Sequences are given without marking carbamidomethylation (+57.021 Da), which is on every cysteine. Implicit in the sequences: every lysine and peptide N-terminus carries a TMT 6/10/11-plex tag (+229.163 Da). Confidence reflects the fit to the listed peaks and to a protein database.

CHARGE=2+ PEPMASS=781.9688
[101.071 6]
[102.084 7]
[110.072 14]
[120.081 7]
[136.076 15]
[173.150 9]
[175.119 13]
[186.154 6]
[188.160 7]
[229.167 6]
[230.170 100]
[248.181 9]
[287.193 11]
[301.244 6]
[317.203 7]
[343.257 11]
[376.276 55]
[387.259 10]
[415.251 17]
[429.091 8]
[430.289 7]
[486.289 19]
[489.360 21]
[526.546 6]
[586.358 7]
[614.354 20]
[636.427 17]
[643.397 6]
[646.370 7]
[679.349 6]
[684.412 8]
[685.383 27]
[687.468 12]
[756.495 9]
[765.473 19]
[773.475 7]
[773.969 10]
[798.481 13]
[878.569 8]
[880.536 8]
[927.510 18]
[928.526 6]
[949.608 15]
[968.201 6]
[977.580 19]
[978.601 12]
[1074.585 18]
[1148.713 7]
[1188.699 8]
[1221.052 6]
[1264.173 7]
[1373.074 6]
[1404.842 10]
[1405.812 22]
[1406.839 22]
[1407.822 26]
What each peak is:
  376.28 y(1)
  489.36 y(2)
  636.43 y(3)
  765.47 y(4)
  878.57 y(5)
  949.61 y(6)
  287.19 b(1)
  415.25 b(2)
  486.29 b(3)
  614.35 b(4)
  685.38 b(5)
  798.48 b(6)
  927.51 b(7)
  1074.59 b(8)
  387.26 a(2)
  101.07 immonium Q
  120.08 immonium F
  230.17 tag ion
Hits:
1. GQAQAIEFLK [very high, 99%]
Modified residues: only the fixed ones
Chemical formula: C66[13C]8H121N15[15N]2O19
Monoisotopic mass: 1561.9234 Da
Precursor error: -0.2 ppm
Cleavages seen: 9 of 9
Protein match: CAP-Gly domain-containing linker protein 2 (Clip2, O55156)
Location: 744-753
Precursor neutral mass: 1561.923 Da

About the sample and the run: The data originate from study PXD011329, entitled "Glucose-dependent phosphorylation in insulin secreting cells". The sample was prepared from Rattus norvegicus. Sample conditions: strain: INS-1E; material: cell lysate; medium: Krebs-Ringer bicarbonate HEPES buffer; multiplexed conditions: high glucose 16.7 mM and low glucose 2.5 mM at 5, 30 and 60 min. Cleaved with trypsin. Acquisition was done on LTQ Orbitrap Elite.